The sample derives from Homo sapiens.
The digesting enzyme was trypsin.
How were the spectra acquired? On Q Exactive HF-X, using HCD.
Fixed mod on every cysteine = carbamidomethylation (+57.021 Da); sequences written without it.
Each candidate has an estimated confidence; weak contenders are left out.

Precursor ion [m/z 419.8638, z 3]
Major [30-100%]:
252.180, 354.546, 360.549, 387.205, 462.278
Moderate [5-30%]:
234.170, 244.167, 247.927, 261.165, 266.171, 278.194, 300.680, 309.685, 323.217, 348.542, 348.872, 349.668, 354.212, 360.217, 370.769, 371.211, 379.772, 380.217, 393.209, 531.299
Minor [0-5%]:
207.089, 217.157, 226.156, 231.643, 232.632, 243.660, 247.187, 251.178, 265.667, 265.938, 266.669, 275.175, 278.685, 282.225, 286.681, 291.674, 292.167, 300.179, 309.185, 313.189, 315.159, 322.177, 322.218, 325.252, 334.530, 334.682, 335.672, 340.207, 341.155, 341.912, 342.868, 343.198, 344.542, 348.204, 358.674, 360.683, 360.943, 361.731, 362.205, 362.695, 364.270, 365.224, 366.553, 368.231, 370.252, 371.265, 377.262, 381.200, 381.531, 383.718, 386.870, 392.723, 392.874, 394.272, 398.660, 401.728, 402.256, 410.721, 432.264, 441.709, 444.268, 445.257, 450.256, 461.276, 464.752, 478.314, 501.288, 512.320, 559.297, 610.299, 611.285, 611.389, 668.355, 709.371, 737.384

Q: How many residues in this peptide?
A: Number of residues: 9.

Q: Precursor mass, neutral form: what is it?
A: Taking the proton mass 1.00728 off the m/z and then multiplying by 3 gives 1256.570 Da.

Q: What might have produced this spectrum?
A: R(+6.02)R(+6.02)S(+79.97)HS(+79.97)PSPR(+6.02)
Certainty: 0.99
Competing matches: -

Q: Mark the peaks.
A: 278.194 is y2, 365.224 is y3, 462.278 is y4, 231.643 is y4 2+, 325.252 is b2, 315.159 is b4 2+, 398.660 is b5 2+, 261.165 is y2-NH3, 348.204 is y3-NH3, 444.268 is y4-H2O, 445.257 is y4-NH3, 531.299 is y5-H3PO4, 668.355 is y6-H3PO4, 334.682 is y6-H3PO4 2+, 394.272 is b3-H3PO4, 266.171 is b4-H3PO4 2+, 349.668 is b5-H3PO4 2+, 441.709 is b7-H3PO4 2+, 387.205 is parent-H3PO4 3+

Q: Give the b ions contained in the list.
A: b2, b4 and b5.

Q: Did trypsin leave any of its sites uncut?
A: None present.

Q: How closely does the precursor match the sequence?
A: Since the calculated m/z is 419.8631, the error works out to +1.7 ppm.

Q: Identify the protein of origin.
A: Zinc finger protein 638 (ZNF638, Q14966), residues 486 to 494.